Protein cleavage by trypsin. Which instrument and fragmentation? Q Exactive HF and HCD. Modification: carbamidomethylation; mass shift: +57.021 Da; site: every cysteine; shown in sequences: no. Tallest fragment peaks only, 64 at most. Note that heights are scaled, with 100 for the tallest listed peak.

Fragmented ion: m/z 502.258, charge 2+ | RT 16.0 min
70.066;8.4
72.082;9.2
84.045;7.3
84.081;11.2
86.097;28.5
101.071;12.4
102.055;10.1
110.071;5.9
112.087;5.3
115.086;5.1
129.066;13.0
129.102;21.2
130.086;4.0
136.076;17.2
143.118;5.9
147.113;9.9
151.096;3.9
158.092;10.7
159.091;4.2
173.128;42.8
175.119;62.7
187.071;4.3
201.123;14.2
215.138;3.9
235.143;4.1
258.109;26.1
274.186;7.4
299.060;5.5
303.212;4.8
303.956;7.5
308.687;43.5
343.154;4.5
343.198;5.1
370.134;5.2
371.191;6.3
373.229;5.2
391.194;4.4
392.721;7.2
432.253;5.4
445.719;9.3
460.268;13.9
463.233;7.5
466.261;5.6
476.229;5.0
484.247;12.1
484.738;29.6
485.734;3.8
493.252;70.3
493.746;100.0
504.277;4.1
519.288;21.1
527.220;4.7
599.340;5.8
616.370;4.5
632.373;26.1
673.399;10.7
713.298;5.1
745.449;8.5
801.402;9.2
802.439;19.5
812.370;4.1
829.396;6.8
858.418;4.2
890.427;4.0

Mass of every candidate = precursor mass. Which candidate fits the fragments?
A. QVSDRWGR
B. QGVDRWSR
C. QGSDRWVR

Answer: C (QGSDRWVR). Looking at matched b and y ions, we get 2 for A, 2 for B and 6 for C.

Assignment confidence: very strong, 99%
Assignments: 175.119: y1+; 274.186: y2+; 460.268: y3+; 616.370: y4+; 308.687: y4++; 829.396: b7+; 599.340: y4-NH3+; 801.402: y6-NH3+; 858.418: y7-NH3+; 370.134: b4-H2O+; 527.220: b5-NH3+; 713.298: b6-NH3+; 812.370: b7-NH3+; 101.071: a1+; 158.092: a2+; 493.252: parent-H2O++; 493.746: parent-NH3++; 72.082: imm(V); 84.045: imm(Q-NH3); 112.087: imm(R-NH3); 159.091: imm(W)